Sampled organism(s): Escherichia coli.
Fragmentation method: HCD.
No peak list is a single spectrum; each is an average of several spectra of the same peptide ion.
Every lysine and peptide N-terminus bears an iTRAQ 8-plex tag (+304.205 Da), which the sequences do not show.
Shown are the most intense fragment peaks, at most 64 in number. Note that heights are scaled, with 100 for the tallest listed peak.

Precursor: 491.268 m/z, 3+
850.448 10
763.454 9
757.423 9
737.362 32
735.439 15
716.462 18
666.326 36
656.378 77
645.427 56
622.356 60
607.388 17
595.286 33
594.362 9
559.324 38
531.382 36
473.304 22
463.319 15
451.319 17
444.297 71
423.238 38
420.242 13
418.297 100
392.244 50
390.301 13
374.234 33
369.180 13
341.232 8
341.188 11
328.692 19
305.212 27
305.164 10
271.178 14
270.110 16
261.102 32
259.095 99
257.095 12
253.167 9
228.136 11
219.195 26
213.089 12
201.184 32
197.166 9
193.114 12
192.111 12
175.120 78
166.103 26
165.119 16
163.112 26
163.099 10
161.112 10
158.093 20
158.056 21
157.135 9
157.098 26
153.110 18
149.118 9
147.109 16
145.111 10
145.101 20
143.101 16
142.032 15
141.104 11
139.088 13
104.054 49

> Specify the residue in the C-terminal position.
R = arginine.

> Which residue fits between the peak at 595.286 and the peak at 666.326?
The step is 71.040; alanine (A) has residue mass 71.037 and matches it.

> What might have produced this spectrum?
SVMLAAGDTFR (prob. 0.99)

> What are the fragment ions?
175.120 -> y1; 423.238 -> y3; 595.286 -> y5; 666.326 -> y6; 737.362 -> y7; 369.180 -> y7++; 850.448 -> y8; 392.244 -> b1; 622.356 -> b3; 735.439 -> b4; 158.093 -> y1-NH3; 305.164 -> y2-NH3; 473.304 -> b2-H2O; 463.319 -> a2; 594.362 -> a3; 104.054 -> immonium M; 305.212 -> whole tag

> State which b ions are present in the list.
b1, b3 and b4.